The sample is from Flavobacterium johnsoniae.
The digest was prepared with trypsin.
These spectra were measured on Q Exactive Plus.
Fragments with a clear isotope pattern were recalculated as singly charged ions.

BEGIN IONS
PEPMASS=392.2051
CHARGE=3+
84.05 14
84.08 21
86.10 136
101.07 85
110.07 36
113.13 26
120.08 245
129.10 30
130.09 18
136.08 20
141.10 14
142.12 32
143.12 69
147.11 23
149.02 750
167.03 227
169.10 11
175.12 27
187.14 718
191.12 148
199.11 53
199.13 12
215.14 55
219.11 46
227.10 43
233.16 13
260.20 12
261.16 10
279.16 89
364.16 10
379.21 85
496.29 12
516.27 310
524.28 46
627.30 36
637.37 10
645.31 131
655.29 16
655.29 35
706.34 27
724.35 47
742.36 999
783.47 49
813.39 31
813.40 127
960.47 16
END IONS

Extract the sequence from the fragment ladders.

The neutral mass is 1173.593 Da for the 3+ precursor at m/z 392.2051.

y ions in order from the C-terminus, measured from water plus a proton (19.018):
y1 175.12: +156.10 = R
y3 379.21: +204.09 = a gap that may be F + G (this step gives no order)
y4 516.27: +137.06 = H
y5 645.31: +129.04 = E
y6 742.36: +97.05 = P
y7 813.40: +71.04 = A
y8 960.47: +147.07 = F
What remains between the final y ion and the whole peptide (MH+)? 214.13 = a gap that may be L/I + T (this step gives no order)

Combined: <214.13>FAPEH<204.09>R. These steps give only the mass of each gap.

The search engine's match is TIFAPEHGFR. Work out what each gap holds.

TI accounts for the 214.13 gap (calc. 214.132).
GF accounts for the 204.09 gap (calc. 204.090).
Whole peptide: calculated 1173.593 Da, measured 1173.593.

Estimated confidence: 99%
What each peak is:
immonium E-H2O 84.05
immonium L/I 86.10
immonium H 110.07
immonium F 120.08
int AP-CO 141.10
int AP 169.10
y1 175.12
a2 187.14
int FA-CO 191.12
int PE-CO 199.11
b2 215.14
int FA 219.11
int PE 227.10
int IF-CO 233.16
int IF 261.16
int PEH 364.16
y3 379.21
y4 516.27
y5-H2O 627.30
y5 645.31
y6-H2O 724.35
y6 742.36
y7 813.40
y8 960.47